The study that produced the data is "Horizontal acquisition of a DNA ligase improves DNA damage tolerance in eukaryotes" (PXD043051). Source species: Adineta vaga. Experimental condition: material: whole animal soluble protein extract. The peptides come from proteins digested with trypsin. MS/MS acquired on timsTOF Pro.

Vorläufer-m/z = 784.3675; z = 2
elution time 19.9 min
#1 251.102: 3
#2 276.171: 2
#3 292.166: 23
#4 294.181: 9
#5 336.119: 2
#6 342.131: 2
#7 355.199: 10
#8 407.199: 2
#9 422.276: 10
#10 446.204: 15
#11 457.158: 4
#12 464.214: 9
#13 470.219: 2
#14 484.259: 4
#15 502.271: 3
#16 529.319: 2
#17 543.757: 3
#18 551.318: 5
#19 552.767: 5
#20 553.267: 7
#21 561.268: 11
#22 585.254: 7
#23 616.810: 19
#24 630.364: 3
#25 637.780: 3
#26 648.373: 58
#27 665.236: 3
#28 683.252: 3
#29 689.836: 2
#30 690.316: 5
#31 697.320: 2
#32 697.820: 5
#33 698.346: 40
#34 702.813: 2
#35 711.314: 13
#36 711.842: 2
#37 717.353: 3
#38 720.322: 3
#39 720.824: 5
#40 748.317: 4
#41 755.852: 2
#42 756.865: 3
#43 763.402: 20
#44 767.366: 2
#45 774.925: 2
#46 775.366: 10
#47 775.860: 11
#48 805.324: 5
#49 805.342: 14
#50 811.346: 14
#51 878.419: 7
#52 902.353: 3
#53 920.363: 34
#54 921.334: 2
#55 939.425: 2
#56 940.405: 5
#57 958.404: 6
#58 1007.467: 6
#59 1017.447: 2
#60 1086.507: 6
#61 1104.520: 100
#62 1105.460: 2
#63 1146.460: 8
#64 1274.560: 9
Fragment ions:
y(2) +FK: 294.181
y(3) +K: 422.276
y(4) +E: 551.318
y(5) +P: 648.373
y(6) +D: 763.402
y(7) +D: 878.419
y(8) +E: 1007.467
y(9) +P: 1104.520
y(9)++: 552.767
y(10)++ +K: 616.810
y(11)++ +Y: 698.346
y(12)++ +D: 755.852
b(3) +GDY: 336.119
b(4) +K: 464.214
b(5) +P: 561.268
b(6) +E: 690.316
b(7) +D: 805.342
b(8) +D: 920.363
b(10) +PE: 1146.460
b(11) +K: 1274.560
b(11)++: 637.780
b(12)++ +F: 711.314
y(2)-H2O: 276.171
y(5)-H2O: 630.364
y(9)-H2O: 1086.507
y(9)-H2O++: 543.757
y(11)-NH3++: 689.836
b(4)-H2O: 446.204
b(8)-H2O: 902.353
parent-H2O++: 775.366
parent-NH3++: 775.860
internal YK: 292.166
internal PED: 342.131
internal KPE: 355.199
internal PEDD: 457.158
internal PEDDPE: 683.252
Possible sequences:
1) GDYKPEDDPEKFK (confidence 99%)
Error: +0.2 ppm
Bond coverage: 12 of 12